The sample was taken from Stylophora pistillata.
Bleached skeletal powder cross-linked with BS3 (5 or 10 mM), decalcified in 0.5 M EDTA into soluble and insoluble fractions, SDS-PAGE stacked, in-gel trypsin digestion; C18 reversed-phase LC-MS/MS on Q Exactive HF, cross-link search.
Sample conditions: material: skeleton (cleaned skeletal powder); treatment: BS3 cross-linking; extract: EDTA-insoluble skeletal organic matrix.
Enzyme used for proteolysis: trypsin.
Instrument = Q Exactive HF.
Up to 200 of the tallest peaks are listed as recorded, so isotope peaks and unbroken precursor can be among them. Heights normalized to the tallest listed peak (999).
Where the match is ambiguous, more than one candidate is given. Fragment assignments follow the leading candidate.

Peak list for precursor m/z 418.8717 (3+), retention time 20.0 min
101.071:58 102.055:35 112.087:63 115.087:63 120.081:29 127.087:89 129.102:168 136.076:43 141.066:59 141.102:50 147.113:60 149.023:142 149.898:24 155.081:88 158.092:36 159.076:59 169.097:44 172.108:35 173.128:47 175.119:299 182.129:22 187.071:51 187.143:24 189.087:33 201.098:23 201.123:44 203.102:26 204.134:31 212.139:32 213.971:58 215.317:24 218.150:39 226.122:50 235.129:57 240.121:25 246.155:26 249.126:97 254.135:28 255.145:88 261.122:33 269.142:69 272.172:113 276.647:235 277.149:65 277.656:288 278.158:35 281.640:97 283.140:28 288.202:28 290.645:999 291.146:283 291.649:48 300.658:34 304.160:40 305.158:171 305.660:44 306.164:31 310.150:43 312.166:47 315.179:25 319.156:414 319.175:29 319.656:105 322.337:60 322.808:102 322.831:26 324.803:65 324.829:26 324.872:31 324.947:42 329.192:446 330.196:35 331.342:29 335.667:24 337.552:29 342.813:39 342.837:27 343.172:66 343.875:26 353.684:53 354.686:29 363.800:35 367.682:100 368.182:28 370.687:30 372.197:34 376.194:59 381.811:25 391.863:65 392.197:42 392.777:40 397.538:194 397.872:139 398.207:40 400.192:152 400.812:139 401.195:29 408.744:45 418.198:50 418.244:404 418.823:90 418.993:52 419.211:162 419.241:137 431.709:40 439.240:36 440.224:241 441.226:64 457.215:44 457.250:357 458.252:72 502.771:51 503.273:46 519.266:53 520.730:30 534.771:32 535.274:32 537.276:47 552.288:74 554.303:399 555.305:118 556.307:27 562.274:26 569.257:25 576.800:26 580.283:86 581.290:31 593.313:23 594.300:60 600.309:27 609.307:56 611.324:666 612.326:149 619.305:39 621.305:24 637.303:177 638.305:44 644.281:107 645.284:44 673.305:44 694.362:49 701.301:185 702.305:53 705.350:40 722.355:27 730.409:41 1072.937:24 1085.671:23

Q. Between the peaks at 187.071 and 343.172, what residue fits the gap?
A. The difference is 156.101, which corresponds to arginine (R), residue mass 156.101.

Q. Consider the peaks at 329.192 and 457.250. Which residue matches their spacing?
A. Gap 128.058: glutamine (Q), residue mass 128.059.

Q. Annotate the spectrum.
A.
175.119 → y1
272.172 → y2
329.192 → y3
457.250 → y4
554.303 → y5
277.656 → y5++
611.324 → y6
534.771 → y10++
187.071 → b2
343.172 → b3
400.192 → b4
249.126 → b5++
644.281 → b6
701.301 → b7
158.092 → y1-NH3
255.145 → y2-NH3
312.166 → y3-NH3
439.240 → y4-H2O
440.224 → y4-NH3
537.276 → y5-NH3
269.142 → y5-NH3++
594.300 → y6-NH3
694.362 → y7-CH4SO
502.771 → y10-CH4SO++
240.121 → b5-H2O++
580.283 → b6-CH4SO
637.303 → b7-CH4SO
159.076 → a2
315.179 → a3
372.197 → a4
673.305 → a7
397.538 → prec-CH4SO+++
127.087 → int. GP-CO
155.081 → int. GP
283.140 → int. GPQ
101.071 → immonium Q
102.055 → immonium E
112.087 → immonium R-NH3
278.158 → y5++ isotope
330.196 → y3 isotope
397.872 → prec-CH4SO+++ isotope
398.207 → prec-CH4SO+++ 2nd isotope
401.195 → b4 isotope
441.226 → y4-NH3 isotope
458.252 → y4 isotope
503.273 → y10-CH4SO++ isotope
535.274 → y10++ isotope
555.305 → y5 isotope
556.307 → y5 2nd isotope
581.290 → b6-CH4SO isotope
612.326 → y6 isotope
638.305 → b7-CH4SO isotope
645.284 → b6 isotope
702.305 → b7 isotope

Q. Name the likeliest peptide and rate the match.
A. GERGPM[+15.9949]GPQGPR, probability 99%